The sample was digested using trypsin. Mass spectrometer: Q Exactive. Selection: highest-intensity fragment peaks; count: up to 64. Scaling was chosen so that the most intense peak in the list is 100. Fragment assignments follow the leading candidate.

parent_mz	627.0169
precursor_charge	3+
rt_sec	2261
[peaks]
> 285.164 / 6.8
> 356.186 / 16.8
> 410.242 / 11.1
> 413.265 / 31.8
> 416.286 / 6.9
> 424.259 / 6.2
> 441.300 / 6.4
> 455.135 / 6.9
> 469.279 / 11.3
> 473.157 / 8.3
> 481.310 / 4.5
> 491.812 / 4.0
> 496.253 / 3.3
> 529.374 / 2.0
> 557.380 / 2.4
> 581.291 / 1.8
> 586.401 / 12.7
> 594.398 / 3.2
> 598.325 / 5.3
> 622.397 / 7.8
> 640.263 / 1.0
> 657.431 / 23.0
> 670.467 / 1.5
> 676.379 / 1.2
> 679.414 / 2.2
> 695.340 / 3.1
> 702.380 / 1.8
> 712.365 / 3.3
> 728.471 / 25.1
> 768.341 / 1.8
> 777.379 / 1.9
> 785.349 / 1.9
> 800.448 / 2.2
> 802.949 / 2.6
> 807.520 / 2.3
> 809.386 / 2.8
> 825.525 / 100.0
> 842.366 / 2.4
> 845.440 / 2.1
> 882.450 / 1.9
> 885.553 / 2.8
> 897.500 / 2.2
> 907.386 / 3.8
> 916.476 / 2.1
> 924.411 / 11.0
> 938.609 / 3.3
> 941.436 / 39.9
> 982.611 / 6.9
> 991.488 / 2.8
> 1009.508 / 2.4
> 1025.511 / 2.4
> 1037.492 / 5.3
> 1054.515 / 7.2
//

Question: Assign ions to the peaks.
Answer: 416.286 y(4) | 529.374 y(5) +L | 586.401 y(6) +G | 657.431 y(7) +A | 728.471 y(8) +A | 825.525 y(9) +P | 413.265 y(9)++ | 938.609 y(10) +L | 469.279 b(5) | 598.325 b(6) +E | 712.365 b(7) +N | 941.436 b(9) +ND | 1054.515 b(10) +L | 581.291 b(6)-NH3 | 695.340 b(7)-NH3 | 809.386 b(8)-NH3 | 924.411 b(9)-NH3 | 1037.492 b(10)-NH3 | 410.242 int. PAAGL

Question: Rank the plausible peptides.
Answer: VGQAIENNDLPAAGLVLGK
Conf.: near certain, 99%

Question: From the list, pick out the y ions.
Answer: y4, y5, y6, y7, y8, y9 and y10.

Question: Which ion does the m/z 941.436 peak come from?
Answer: m/z 941.436 represents b(9), namely the first 9 residues (VGQAIENND), charge 1+.